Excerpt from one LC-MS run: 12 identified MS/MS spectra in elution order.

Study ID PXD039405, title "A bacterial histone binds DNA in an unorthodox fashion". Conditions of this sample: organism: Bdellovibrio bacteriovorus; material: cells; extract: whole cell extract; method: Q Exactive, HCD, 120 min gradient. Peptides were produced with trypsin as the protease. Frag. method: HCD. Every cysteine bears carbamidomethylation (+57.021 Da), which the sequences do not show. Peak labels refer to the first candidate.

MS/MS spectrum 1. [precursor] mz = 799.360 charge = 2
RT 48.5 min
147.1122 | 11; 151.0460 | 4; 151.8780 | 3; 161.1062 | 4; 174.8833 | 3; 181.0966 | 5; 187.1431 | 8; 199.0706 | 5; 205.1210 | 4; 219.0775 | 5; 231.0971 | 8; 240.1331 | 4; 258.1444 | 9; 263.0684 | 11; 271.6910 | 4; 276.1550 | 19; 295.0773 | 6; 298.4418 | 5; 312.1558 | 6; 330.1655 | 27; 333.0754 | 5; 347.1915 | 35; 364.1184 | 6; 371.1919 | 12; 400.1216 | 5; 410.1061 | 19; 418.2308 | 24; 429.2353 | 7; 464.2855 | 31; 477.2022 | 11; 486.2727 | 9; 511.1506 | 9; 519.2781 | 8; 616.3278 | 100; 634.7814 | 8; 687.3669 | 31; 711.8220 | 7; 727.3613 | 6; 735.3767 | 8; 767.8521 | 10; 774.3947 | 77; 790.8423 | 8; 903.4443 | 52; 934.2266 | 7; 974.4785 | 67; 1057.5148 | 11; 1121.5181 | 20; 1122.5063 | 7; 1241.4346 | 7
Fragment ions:
147.11 → y1
187.14 → a2
219.08 → M(+15.99)A internal
258.14 → y2-H2O
263.07 → DM(+15.99) internal
276.16 → y2
295.08 → M(+15.99)M(+15.99) internal
312.16 → b3-H2O
330.17 → b3
347.19 → y3
364.12 → TDM(+15.99) internal
410.11 → DM(+15.99)M(+15.99) internal
418.23 → y4
477.20 → b4
511.15 → TDM(+15.99)M(+15.99) internal
519.28 → y5
616.33 → y6
634.78 → y12²⁺
687.37 → y7
774.39 → y8
790.84 → prec-NH3²⁺
903.44 → y9
974.48 → y10
1057.51 → y11-CH4SO
1121.52 → y11
Potential peptides:
#1 ITDM(+15.99)M(+15.99)AESAPTAAEK | 99%
Modifications: oxidation on M4 and oxidation on M5; Elemental formula: C64H108N16O27S2; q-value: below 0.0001; Order not shown by the fragments: I1-D3

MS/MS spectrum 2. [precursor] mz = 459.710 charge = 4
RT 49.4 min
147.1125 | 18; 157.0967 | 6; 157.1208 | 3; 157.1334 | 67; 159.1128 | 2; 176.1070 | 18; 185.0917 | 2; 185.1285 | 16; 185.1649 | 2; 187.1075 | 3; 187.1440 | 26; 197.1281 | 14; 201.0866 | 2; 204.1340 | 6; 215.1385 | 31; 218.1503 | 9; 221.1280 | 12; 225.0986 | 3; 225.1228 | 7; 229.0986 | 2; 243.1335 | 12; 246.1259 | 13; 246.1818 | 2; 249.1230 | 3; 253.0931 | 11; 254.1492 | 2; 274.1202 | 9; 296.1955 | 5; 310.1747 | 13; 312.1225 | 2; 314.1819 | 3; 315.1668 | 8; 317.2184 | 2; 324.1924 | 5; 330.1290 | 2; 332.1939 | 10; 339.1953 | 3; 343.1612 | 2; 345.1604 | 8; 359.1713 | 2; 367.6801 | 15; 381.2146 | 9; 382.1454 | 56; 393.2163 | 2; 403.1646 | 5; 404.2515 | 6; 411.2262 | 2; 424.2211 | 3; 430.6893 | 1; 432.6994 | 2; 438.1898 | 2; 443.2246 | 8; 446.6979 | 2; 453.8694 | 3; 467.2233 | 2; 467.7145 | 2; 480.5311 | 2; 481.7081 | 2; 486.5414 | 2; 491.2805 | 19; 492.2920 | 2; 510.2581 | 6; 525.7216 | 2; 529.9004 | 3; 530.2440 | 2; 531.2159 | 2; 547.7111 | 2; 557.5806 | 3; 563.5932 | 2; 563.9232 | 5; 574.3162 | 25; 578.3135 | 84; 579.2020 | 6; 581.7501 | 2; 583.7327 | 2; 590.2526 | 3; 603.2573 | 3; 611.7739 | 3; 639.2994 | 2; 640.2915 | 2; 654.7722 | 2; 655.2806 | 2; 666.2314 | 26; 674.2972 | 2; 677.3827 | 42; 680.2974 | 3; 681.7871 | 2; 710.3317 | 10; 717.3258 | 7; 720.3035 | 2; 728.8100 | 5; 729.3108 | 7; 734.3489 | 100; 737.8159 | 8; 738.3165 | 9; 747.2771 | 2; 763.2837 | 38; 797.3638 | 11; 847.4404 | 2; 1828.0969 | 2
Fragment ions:
147.11 → y1
221.13 → a2
249.12 → b2
310.17 → y2
381.21 → y3
453.87 → y12³⁺
467.71 → y8²⁺
510.26 → y4
529.90 → y14³⁺
563.59 → y15³⁺
590.25 → b11-H2O²⁺
603.26 → y11-NH3²⁺
611.77 → y11²⁺
639.30 → y5
654.77 → b12-H2O²⁺
655.28 → b12-NH3²⁺
680.30 → y12²⁺
710.33 → y6
728.81 → y13-H2O²⁺
729.31 → y13-NH3²⁺
737.82 → y13²⁺
738.32 → y13²⁺ iso1
797.36 → y7
Potential peptides:
#1 FTIDHSSNHSAEEAYK | 90%
Modifications: none; Elemental formula: C79H114N22O29; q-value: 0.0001; Order not shown by the fragments: S6-N8

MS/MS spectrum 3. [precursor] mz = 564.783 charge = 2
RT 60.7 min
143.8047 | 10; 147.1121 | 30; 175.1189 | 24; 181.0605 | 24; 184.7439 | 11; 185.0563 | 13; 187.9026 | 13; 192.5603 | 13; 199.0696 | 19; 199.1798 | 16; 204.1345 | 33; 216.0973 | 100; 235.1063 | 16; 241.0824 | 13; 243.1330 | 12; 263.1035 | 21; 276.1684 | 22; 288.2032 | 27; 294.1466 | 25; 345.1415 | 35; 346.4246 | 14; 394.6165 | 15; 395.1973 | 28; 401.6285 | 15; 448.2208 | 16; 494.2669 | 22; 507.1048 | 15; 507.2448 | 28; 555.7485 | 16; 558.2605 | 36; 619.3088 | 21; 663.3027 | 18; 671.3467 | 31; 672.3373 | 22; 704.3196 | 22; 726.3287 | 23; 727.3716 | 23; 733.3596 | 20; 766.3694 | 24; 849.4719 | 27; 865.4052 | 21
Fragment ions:
147.11 → y1
199.07 → b2-NH3
216.10 → b2
294.15 → y2
345.14 → b3
395.20 → y3
558.26 → y4
671.35 → y5
849.47 → y7-CH4SO
Potential peptides:
#1 SQEIIYTM(+15.99)K | 99%
Modifications: oxidation on M8; Elemental formula: C49H81N11O17S; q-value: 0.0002; Order not shown by the fragments: S1-Q2

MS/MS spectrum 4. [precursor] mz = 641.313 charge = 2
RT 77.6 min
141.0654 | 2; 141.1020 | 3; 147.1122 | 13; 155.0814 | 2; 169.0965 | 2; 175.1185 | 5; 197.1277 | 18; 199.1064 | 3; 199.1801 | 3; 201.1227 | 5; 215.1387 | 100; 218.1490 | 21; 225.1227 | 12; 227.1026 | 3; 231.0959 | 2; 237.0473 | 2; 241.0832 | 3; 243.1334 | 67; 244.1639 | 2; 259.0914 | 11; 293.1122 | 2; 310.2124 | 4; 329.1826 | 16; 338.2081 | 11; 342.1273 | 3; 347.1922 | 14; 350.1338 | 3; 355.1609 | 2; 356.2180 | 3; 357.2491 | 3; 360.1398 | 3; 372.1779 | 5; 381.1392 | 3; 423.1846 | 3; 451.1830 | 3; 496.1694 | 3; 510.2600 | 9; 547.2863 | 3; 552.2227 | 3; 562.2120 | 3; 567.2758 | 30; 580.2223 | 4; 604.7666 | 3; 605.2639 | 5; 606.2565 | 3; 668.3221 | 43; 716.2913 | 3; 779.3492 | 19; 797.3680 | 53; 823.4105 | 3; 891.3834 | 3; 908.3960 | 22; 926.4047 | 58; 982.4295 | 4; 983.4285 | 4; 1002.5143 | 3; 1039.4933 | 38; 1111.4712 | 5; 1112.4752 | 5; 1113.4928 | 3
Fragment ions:
147.11 → y1
201.12 → y2-NH3
215.14 → a2
218.15 → y2
225.12 → b2-H2O
231.10 → ET internal
241.08 → EE-H2O internal
243.13 → b2
259.09 → EE internal
293.11 → YE internal
329.18 → y3-H2O
338.21 → b3-H2O
342.13 → EET-H2O internal
347.19 → y3
350.13 → GYE internal
356.22 → b3
360.14 → EET internal
372.18 → LEE internal
451.18 → ETGY internal
510.26 → y4
567.28 → y5
668.32 → y6
779.35 → y7-H2O
797.37 → y7
908.40 → y8-H2O
926.40 → y8
1039.49 → y9
Potential peptides:
#1 ELLEETGYEAK | 99%
Modifications: none; Elemental formula: C56H88N12O22; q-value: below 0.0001; Order not shown by the fragments: E1-L2

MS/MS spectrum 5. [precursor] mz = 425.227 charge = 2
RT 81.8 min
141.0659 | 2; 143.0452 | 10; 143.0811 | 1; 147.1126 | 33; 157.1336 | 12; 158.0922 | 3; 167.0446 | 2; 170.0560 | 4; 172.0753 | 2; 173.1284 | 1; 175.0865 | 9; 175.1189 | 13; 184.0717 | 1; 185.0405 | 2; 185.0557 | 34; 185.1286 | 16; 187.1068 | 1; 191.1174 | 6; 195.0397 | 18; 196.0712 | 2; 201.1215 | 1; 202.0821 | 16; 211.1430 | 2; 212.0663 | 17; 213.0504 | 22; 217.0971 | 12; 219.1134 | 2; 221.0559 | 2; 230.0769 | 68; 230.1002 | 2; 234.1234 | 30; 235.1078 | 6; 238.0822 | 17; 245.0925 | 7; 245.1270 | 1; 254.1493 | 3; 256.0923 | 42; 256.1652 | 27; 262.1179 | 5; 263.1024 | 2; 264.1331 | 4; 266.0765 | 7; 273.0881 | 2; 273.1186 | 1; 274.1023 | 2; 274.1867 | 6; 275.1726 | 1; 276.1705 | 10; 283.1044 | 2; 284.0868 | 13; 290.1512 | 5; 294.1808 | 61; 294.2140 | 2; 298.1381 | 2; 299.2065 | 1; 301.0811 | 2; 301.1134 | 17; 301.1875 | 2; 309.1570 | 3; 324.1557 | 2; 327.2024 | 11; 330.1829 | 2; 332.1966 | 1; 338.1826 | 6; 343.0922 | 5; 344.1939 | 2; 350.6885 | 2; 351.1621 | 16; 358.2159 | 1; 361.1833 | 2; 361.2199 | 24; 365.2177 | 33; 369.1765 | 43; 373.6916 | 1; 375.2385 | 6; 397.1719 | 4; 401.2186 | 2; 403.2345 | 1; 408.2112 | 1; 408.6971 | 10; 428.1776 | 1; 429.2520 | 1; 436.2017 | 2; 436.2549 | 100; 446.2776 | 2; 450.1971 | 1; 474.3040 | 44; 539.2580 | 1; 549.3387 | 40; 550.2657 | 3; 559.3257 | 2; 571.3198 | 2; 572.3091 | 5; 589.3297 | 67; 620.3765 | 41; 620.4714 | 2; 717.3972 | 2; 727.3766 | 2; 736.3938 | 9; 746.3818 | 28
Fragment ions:
143.08 → AA internal
147.11 → y1
157.13 → AL-CO internal
185.13 → AL internal
191.12 → AF-CO internal
202.08 → a2
212.07 → b2-H2O
213.05 → b2-NH3
219.11 → AF internal
230.08 → b2
256.17 → ALA internal
273.12 → a3
275.17 → y5²⁺
276.17 → y2-H2O
283.10 → b3-H2O
284.09 → b3-NH3
290.15 → AAF internal
294.18 → y2
301.11 → b3
327.20 → ALAA internal
365.22 → y3
397.17 → b4-NH3
403.23 → LAAF internal
436.25 → y4
549.34 → y5
620.38 → y6
717.40 → y7-NH3
Potential peptides:
#1 DNALAAFK | 99%
Modifications: none; Elemental formula: C38H60N10O12; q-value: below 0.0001; Order not shown by the fragments: D1-N2
Apparently also in the isolation window: NFDLSVR (2+), giving y1 175.12, b2 262.12, y2 274.19, y3 361.22, y4 474.30, y5 589.33, y6 736.39

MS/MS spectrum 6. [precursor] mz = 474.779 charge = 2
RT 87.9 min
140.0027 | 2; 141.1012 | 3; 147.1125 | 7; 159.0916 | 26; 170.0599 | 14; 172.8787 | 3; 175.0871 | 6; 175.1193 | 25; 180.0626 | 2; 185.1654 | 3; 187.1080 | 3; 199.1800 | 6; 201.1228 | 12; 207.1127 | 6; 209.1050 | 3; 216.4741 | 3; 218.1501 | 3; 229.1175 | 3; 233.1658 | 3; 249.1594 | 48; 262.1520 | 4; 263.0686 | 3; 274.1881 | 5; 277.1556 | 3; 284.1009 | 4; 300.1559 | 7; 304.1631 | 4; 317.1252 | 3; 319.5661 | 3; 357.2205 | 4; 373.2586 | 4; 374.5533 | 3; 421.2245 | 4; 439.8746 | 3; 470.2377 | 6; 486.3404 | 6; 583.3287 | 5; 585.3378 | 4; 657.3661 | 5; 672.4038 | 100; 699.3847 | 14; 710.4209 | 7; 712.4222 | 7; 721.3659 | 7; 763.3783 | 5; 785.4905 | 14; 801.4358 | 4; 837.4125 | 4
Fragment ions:
175.12 → y1
249.16 → a2
274.19 → y2
277.16 → b2
300.16 → IGE internal
373.26 → y3
486.34 → y4
657.37 → b6-H2O
672.40 → y6
785.49 → y7
Potential peptides:
#1 YIGELVVR | 99%
Modifications: none; Elemental formula: C44H73N11O12; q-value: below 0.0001; Order not shown by the fragments: G3-E4

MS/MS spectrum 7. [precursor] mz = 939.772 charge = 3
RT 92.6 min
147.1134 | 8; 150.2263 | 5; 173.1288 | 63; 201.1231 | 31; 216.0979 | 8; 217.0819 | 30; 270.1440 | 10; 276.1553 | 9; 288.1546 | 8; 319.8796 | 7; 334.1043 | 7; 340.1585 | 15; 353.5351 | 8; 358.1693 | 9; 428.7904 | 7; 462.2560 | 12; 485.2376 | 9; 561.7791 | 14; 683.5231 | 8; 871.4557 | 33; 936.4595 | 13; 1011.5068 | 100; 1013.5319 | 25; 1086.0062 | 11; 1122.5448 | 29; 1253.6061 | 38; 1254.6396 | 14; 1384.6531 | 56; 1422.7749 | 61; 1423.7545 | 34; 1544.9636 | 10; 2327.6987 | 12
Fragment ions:
147.11 → y1
173.13 → a2
201.12 → b2
216.10 → SQ internal
217.08 → SE internal
270.14 → b3-H2O
276.16 → y2
288.15 → b3
334.10 → GEM(+15.99) internal
340.16 → NQP internal
462.26 → y4
561.78 → y10-NH3²⁺
936.46 → y16²⁺
1011.51 → y9
1122.54 → y10-NH3
1253.61 → y11
1384.65 → y12
Potential peptides:
#1 SLSESQQGEM(+15.99)LNIMNQPSLHDSVEK | 90%
Modifications: oxidation on M10; Elemental formula: C115H189N33O45S2; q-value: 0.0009; Order not shown by the fragments: S1-L2, E4-E9, M10-I13, N15-Q16, P17-D21, S22-V23

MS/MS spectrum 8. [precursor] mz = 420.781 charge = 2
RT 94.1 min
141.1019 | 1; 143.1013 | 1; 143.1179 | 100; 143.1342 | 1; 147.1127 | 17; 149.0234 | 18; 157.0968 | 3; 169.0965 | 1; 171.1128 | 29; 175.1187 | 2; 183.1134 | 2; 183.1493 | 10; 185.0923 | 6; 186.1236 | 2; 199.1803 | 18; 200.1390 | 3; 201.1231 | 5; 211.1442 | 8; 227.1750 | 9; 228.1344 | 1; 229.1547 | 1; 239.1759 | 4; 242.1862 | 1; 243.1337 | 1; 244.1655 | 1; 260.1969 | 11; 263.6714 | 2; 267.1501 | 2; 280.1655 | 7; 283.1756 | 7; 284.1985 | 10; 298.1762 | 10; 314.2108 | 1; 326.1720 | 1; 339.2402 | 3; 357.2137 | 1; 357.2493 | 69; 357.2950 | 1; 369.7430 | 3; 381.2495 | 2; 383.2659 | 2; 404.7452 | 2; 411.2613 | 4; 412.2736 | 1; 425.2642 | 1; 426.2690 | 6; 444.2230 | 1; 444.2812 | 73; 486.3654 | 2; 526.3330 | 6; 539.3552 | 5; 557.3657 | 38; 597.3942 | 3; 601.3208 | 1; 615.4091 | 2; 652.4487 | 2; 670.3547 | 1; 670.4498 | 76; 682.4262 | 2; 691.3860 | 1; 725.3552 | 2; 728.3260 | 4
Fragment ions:
143.12 → a2
147.11 → y1
157.10 → SP-CO internal
171.11 → b2
183.11 → IS-H2O internal
183.15 → PL-CO internal
185.09 → SP internal
199.18 → IL-CO internal
201.12 → IS internal
211.14 → PL internal
227.18 → IL internal
242.19 → y2-H2O
260.20 → y2
280.17 → ISP-H2O internal
284.20 → b3
298.18 → ISP internal
339.24 → y3-H2O
357.25 → y3
383.27 → y7-H2O²⁺
411.26 → LISP internal
426.27 → y4-H2O
444.28 → y4
539.36 → y5-H2O
557.37 → y5
670.45 → y6
Potential peptides:
#1 GILISPLK | 99%
Modifications: none; Elemental formula: C40H73N9O10; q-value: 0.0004; Order not shown by the fragments: G1-I2

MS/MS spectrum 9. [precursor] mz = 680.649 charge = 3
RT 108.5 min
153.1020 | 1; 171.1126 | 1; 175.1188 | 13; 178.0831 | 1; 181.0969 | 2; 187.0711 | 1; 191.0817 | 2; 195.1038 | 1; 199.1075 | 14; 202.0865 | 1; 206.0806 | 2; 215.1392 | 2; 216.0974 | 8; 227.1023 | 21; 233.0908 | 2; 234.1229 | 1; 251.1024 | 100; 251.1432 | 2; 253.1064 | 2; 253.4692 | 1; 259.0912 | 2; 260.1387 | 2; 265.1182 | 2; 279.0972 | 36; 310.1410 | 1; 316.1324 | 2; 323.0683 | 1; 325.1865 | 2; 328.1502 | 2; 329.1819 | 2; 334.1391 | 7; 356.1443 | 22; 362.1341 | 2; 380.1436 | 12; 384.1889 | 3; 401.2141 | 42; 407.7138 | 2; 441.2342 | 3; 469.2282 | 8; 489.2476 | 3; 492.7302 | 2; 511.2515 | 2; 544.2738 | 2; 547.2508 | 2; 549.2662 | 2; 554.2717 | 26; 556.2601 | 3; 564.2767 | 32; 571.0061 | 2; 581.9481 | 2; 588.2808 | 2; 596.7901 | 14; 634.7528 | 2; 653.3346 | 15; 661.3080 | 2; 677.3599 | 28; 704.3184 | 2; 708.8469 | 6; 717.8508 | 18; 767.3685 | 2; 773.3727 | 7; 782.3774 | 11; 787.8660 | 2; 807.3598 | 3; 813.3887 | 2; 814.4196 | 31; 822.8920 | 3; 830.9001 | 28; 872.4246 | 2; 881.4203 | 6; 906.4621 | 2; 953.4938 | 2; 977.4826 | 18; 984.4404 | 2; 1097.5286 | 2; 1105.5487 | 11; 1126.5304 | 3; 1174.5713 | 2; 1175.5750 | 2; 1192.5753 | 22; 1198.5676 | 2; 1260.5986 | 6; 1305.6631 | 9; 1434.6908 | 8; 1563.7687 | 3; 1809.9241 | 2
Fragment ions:
171.11 → TP-CO internal
175.12 → y1
181.10 → TP-H2O internal
199.11 → TP internal
216.10 → SQ internal
227.10 → PE internal
251.10 → a2
259.09 → EE internal
265.12 → YT internal
279.10 → b2
310.14 → TPE-H2O internal
328.15 → TPE internal
329.18 → LSQ internal
356.14 → PEE internal
362.13 → b3-H2O
380.14 → b3
384.19 → y3-NH3
401.21 → y3
407.71 → y6²⁺
469.23 → PEEL internal
489.25 → y7²⁺
544.27 → y8-H2O²⁺
547.25 → y4-NH3
554.27 → y13³⁺
556.26 → PEELS internal
564.28 → y4
588.28 → y9-NH3²⁺
596.79 → y9²⁺
653.33 → y10²⁺
677.36 → y5
708.85 → y11-H2O²⁺
717.85 → y11²⁺
773.37 → y12-H2O²⁺
782.38 → y12²⁺
814.42 → y6
830.90 → y13²⁺
872.42 → y14-H2O²⁺
881.42 → y14²⁺
977.48 → y7
1105.55 → y8
1174.57 → y9-H2O
1175.58 → y9-H2O iso1
1192.58 → y9
1305.66 → y10
1434.69 → y11
Potential peptides:
#1 DYTPEELSQYHLYPER | 99%
Modifications: none; Elemental formula: C92H130N22O31; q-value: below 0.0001; Order not shown by the fragments: D1-Y2, P14-E15

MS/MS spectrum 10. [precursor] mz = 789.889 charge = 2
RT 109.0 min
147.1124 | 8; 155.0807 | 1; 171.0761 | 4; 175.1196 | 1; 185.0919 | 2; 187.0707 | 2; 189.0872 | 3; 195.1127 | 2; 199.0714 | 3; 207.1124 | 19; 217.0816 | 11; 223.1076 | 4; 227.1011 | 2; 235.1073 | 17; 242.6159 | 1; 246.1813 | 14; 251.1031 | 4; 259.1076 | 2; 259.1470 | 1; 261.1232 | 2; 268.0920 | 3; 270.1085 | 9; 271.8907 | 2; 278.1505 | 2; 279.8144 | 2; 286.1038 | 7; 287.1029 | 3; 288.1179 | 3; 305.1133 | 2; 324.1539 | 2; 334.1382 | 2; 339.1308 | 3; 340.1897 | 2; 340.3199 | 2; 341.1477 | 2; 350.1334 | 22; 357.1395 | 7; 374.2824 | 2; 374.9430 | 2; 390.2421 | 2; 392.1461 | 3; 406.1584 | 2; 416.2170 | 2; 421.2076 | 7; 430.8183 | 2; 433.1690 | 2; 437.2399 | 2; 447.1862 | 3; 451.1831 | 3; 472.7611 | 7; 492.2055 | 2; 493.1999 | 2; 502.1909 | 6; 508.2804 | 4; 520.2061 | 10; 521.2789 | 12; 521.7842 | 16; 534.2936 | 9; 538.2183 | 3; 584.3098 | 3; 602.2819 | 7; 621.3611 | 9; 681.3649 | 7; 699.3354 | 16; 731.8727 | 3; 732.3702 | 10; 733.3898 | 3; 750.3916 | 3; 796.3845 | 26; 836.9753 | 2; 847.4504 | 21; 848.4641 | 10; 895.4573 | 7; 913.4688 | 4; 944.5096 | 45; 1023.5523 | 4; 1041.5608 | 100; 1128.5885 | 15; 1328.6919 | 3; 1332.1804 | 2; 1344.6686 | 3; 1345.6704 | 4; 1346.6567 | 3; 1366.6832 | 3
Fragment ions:
147.11 → y1
171.08 → TS-H2O internal
185.09 → SP internal
187.07 → AD internal
189.09 → TS internal
195.11 → PP internal
199.07 → DT-H2O internal
207.11 → a2
217.08 → DT internal
227.10 → PE internal
235.11 → b2
246.18 → y2
270.11 → ADT-H2O internal
288.12 → ADT internal
324.15 → PPE internal
350.13 → b3
421.21 → PPPE internal
433.17 → b4-H2O
437.24 → PPEI internal
451.18 → b4
472.76 → y8²⁺
508.28 → y4
520.21 → b5-H2O
521.28 → y9²⁺
521.78 → y9²⁺ iso1
534.29 → PPPEI internal
538.22 → b5
584.31 → PPEIF internal
602.28 → PEIFD internal
621.36 → y5
681.36 → PPPEIF internal
699.34 → PPEIFD internal
733.39 → y6-NH3
750.39 → y6
847.45 → y7
944.51 → y8
1023.55 → y9-H2O
1041.56 → y9
1128.59 → y10
1344.67 → y12
1345.67 → y12 iso1
Potential peptides:
#1 YADTSPPPEIFDVK | 99%
Modifications: none; Elemental formula: C73H107N15O24; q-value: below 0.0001; Order not shown by the fragments: Y1-A2, F11-D12

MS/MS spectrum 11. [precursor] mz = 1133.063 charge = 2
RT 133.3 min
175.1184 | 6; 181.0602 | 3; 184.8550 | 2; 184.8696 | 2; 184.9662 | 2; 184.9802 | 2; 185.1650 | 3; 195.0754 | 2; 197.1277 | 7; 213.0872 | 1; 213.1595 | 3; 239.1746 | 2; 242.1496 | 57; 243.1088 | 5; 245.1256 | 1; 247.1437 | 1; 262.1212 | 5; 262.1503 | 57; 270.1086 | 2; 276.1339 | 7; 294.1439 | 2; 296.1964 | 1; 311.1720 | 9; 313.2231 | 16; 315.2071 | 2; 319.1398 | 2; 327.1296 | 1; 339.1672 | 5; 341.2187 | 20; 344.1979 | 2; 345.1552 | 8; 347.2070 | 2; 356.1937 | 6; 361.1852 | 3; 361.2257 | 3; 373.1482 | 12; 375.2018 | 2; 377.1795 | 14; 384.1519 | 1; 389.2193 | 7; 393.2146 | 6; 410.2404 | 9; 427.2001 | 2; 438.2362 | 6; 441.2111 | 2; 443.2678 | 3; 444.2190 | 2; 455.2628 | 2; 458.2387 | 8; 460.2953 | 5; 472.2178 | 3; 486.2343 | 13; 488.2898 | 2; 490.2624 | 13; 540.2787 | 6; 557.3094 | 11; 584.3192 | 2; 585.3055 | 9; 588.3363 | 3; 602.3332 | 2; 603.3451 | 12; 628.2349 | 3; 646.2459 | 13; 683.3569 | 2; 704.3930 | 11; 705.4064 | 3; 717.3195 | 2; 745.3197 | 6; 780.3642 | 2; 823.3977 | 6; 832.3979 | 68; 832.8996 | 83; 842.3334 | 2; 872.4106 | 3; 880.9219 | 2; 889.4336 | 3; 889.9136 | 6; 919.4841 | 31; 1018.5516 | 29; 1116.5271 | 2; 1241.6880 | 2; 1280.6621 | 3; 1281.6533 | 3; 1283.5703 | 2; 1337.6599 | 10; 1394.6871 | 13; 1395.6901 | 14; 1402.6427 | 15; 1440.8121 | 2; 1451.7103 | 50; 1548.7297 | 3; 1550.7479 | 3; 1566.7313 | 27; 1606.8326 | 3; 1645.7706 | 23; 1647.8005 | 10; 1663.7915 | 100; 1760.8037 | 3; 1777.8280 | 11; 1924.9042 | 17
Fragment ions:
175.12 → y1
185.17 → LV-CO internal
213.09 → PD internal
213.16 → LV internal
242.15 → b3
245.13 → y2-NH3
247.14 → VF internal
262.15 → y2
270.11 → PDG internal
313.22 → a4
319.14 → GGGF internal
327.13 → NPD internal
341.22 → b4
361.19 → VFN internal
377.18 → y3
384.15 → NPDG internal
458.24 → VFNP internal
488.29 → b5
490.26 → y4
584.32 → b6-H2O
585.31 → b6-NH3
602.33 → b6
603.35 → y5
704.39 → y6
823.40 → y16-H2O²⁺
832.40 → y16²⁺
832.90 → y16²⁺ iso1
919.48 → y8
1018.55 → y9
1337.66 → y12
1394.69 → y13
1395.69 → y13 iso1
1451.71 → y14
1548.73 → y15-H2O
1566.73 → y15
1663.79 → y16
1760.80 → y17-NH3
1777.83 → y17
1924.90 → y18
Potential peptides:
#1 GALVFNPDGGGFDVSQTLLDSR | 99%
Modifications: none; Elemental formula: C99H153N27O34; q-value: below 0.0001; Order not shown by the fragments: G1-L3, G11-D13, S15-Q16

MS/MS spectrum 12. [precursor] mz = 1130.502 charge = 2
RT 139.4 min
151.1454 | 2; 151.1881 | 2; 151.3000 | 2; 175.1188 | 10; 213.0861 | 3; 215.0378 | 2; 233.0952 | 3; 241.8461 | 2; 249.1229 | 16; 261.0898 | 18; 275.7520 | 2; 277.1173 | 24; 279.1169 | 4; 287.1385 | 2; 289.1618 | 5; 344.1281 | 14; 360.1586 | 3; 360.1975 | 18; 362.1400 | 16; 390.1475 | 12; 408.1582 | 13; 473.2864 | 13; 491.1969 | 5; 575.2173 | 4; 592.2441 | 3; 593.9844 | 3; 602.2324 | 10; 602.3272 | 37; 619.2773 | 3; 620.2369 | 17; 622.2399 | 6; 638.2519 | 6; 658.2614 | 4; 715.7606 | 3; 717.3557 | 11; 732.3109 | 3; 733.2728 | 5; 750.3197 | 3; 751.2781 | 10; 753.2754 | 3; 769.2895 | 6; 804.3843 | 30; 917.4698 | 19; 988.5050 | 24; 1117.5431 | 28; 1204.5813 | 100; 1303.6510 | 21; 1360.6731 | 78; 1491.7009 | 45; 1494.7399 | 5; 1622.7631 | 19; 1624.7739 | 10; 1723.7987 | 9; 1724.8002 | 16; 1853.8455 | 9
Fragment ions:
175.12 → y1
233.10 → TM internal
249.12 → a2
261.09 → ME internal
277.12 → b2
279.12 → FM internal
289.16 → y2
344.13 → MET-H2O internal
360.20 → y3
362.14 → MET internal
390.15 → b3-H2O
408.16 → b3
473.29 → y4
602.33 → y5
620.24 → b5-H2O
638.25 → b5
717.36 → y6
751.28 → b6-H2O
769.29 → b6
804.38 → y7
917.47 → y8
988.51 → y9
1117.54 → y10
1204.58 → y11
1303.65 → y12
1360.67 → y13
1491.70 → y14
1622.76 → y15
1723.80 → y16
1724.80 → y16 iso1
Potential peptides:
#1 EFMETMMGVSEALSDEIANR | 99%
Modifications: none; Elemental formula: C93H150N24O35S3; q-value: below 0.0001; Order not shown by the fragments: E1-F2